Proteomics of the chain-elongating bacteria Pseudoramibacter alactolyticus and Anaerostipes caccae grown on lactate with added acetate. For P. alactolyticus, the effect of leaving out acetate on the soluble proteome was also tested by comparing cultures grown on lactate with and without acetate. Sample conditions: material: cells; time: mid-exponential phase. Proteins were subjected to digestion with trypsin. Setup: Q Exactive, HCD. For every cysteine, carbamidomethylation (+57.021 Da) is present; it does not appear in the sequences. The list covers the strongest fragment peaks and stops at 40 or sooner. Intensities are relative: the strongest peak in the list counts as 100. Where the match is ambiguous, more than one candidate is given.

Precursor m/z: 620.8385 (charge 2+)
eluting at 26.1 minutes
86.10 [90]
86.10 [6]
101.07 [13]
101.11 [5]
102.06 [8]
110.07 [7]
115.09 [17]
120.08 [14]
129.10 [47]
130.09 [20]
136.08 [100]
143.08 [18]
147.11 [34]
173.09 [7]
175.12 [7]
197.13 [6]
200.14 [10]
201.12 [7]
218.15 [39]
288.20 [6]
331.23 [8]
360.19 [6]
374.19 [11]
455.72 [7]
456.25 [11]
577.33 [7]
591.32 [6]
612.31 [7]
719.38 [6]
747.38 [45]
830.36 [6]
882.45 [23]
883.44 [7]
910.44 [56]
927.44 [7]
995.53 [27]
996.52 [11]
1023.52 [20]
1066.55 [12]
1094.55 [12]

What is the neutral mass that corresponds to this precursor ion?
Computed: 1239.662 Da. Method: (m/z − 1.00728) × 2.

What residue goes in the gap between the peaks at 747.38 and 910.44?
The gap is 163.06, which matches tyrosine (Y), residue mass 163.06.

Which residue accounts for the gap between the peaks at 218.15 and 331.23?
The gap comes to 113.08. The residue that fits is leucine or isoleucine (L/I), residue mass 113.08.

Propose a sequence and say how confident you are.
RGELYQYIAK
Assignment confidence: 99%

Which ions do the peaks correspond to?
136.08: Y immonium; 86.10: L/I immonium; 910.44: b7; 129.10: y1-H2O; 747.38: b6; 218.15: y2; 147.11: y1; 995.53: a8; 882.45: a7; 130.09: y1-NH3; 1023.52: b8; 101.07: Q immonium; 1094.55: b9; 1066.55: y9-H2O; 456.25: b4; 374.19: b6(2+); 200.14: y2-H2O; 331.23: y3; 102.06: E immonium; 201.12: y2-NH3; 455.72: b7(2+); 719.38: a6; 101.11: K immonium

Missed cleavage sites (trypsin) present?
It contains 1, located after R1.